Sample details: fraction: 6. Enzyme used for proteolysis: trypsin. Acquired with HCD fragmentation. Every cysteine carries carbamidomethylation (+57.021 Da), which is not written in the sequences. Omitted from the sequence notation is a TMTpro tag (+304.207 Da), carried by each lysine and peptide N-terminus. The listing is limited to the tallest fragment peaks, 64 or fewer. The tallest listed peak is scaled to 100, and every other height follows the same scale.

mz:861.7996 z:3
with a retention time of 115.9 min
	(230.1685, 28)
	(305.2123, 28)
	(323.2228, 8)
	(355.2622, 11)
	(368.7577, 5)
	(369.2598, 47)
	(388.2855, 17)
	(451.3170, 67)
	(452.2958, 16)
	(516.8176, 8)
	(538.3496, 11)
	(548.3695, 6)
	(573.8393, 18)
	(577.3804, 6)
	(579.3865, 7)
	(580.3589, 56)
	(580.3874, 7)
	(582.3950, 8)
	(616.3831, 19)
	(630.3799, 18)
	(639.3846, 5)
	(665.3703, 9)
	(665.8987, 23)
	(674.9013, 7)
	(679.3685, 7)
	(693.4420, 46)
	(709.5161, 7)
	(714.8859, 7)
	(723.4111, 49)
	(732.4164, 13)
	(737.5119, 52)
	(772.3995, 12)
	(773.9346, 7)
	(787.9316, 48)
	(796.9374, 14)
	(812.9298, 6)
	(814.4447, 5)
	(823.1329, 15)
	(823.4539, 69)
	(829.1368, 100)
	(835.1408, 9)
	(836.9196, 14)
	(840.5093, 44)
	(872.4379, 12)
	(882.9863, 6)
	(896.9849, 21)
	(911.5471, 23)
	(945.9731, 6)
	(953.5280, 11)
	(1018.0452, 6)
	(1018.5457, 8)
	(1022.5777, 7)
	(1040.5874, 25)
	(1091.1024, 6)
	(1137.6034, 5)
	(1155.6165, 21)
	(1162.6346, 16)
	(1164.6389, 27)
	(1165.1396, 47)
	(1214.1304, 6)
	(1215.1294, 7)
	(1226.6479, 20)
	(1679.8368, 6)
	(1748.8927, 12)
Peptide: KPS(ph)ENLADEAFLEK (prob. 99%)
Modified residues: phosphorylation on S3
Chemical formula: C94[13C]21H187N20[15N]6O37P
Precursor error: -1.7 ppm
Cleavages seen: 9 of 13
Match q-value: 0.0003
Observed mass: 2582.377 Da
Matched peaks: cleaved tag (305.21), b1(2+) (369.26), y1 (451.32), b3-98(2+) (452.30), b4-98(2+) (516.82), b5-98(2+) (573.84), y2 (580.36), b6-98(2+) (630.38), b7-98(2+) (665.90), b6(2+) (679.37), y3 (693.44), a1 (709.52), b7(2+) (714.89), b8-98(2+) (723.41), b1 (737.51), b8(2+) (772.40), b9-98(2+) (787.93), b10-98(2+) (823.45), p-98(3+) (829.14), b9(2+) (836.92), y4 (840.51), b10(2+) (872.44), b11-98(2+) (896.98), y5 (911.55), b11(2+) (945.97), b12-98(2+) (953.53), b13-98(2+) (1018.05), b13-98(2+) iso1 (1018.55), y6-18 (1022.58), y6 (1040.59), y7-18 (1137.60), y7 (1155.62), y8 (1226.65), y13-98 (1748.89)